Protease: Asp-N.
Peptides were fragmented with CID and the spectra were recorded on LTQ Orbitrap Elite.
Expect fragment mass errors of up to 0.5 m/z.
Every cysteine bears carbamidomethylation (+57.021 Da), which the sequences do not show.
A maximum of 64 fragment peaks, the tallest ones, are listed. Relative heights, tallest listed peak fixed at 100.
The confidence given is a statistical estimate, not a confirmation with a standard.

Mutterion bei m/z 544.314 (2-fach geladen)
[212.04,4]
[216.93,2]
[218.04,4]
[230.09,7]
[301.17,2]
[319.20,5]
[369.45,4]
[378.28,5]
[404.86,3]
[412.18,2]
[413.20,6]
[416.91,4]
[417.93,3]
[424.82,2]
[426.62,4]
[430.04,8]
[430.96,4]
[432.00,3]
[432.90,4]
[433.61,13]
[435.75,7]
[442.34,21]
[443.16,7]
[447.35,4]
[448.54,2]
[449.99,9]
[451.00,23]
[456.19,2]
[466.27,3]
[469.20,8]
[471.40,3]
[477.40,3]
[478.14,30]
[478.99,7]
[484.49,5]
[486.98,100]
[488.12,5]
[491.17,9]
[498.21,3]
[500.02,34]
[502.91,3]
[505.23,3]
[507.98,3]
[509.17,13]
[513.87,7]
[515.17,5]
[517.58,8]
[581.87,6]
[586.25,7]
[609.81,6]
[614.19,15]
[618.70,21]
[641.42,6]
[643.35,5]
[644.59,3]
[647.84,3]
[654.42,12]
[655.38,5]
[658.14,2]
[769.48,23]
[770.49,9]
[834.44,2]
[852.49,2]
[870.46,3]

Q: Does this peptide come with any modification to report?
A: No, nothing to report.

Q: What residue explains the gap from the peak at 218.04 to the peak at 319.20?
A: The two peaks differ by 101.16; this matches threonine (T), residue mass 101.05.

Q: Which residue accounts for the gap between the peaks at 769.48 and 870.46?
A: A residue mass of 101.05, that of threonine (T), matches the observed gap of 100.98.

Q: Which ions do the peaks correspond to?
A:
  218.04 y2 +KA
  319.20 y3 +T
  447.35 y4 +K
  486.98 y8(2+)
  641.42 b5
  769.48 b6 +K
  870.46 b7 +T
  500.02 b8(2+) +K
  301.17 y3-H2O
  852.49 b7-H2O
  770.49 b6+i

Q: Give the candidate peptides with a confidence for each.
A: DQRQLKTKA (high)

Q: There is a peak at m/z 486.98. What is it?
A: That peak, m/z 486.98, is y8(2+): the last 8 residues (QRQLKTKA), charge 2+.